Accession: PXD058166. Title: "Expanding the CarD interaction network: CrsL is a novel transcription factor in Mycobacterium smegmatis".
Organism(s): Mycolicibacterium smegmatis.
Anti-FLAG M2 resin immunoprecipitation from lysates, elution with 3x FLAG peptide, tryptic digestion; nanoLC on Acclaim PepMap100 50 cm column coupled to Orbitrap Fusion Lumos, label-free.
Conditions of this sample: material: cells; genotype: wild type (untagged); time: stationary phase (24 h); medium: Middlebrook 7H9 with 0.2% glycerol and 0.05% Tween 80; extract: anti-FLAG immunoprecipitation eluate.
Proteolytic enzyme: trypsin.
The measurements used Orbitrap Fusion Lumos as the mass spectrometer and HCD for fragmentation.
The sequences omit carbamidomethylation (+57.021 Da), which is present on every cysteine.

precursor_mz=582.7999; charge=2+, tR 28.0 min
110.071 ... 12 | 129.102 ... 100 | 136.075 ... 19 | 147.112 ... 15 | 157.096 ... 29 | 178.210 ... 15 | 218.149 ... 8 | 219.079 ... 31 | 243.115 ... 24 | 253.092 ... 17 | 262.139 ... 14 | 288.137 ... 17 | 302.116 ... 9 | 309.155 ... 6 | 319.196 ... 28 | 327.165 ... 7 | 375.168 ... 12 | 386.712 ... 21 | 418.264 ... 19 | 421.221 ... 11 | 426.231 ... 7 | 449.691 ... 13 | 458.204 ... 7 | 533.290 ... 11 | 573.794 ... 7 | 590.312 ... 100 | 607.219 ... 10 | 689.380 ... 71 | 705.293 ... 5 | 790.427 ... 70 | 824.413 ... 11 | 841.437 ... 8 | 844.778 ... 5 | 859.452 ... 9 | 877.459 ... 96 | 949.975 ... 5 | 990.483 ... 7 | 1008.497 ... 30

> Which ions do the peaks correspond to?
147.11 = y1 +K; 218.15 = y2 +A; 319.20 = y3 +T; 418.26 = y4 +V; 533.29 = y5 +D; 590.31 = y6 +G; 689.38 = y7 +V; 790.43 = y8 +T; 877.46 = y9 +S; 1008.50 = y10 +M; 157.10 = b2 +GV; 288.14 = b3 +M; 375.17 = b4 +S; 386.71 = y8-H2O++; 859.45 = y9-H2O; 990.48 = y10-H2O; 458.20 = b5-H2O; 129.10 = a2; 573.79 = precursor-H2O++; 219.08 = int(MS)

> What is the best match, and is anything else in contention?
GVMSTVGDVTAK 0.99

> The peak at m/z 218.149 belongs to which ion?
The m/z 218.149 peak is y2, meaning the last 2 residues (AK), charge 1+.